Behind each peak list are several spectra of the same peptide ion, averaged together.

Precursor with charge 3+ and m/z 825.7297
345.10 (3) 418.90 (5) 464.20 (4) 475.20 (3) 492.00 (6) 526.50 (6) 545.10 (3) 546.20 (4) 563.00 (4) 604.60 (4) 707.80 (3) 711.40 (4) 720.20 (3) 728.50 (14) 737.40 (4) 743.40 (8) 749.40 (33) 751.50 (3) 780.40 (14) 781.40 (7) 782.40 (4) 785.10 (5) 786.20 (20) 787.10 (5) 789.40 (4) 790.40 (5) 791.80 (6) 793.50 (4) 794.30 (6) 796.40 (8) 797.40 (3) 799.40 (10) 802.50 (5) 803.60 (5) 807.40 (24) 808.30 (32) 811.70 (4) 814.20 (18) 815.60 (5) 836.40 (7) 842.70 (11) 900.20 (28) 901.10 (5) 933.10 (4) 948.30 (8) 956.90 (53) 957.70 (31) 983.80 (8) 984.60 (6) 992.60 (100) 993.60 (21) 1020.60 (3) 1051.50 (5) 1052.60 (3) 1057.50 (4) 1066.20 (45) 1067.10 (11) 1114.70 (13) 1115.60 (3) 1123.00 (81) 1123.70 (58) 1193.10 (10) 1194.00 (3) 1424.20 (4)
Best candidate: TENFANDLDTTSDSKPVVHQTR (fairly confident)
Molecular formula: C103H163N31O40
Bonds covered: 9 of 21
Stretches of unproven order: T1-E2, L8-D9, T10-D13, S14-K15, P16-R22
Fragment ions:
836.40: y7
1051.50: y9
526.50: y9^2
728.50: y13^2
842.70: y15^2
900.20: y16^2
956.90: y17^2
992.60: y18^2
1066.20: y19^2
1123.00: y20^2
749.40: y20^3
345.10: b3
1020.60: b9
475.20: b4-17
546.20: b5-17
743.40: y20-18^3 or y20-17^3
786.20: y14^2 or y21-18^3
948.30: y17-18^2 or y17-17^2
1052.60: y9+i

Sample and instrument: The sample originates from Schizosaccharomyces pombe. The fragments were produced by CID. The fragment scans are low resolution (about ±0.5 m/z).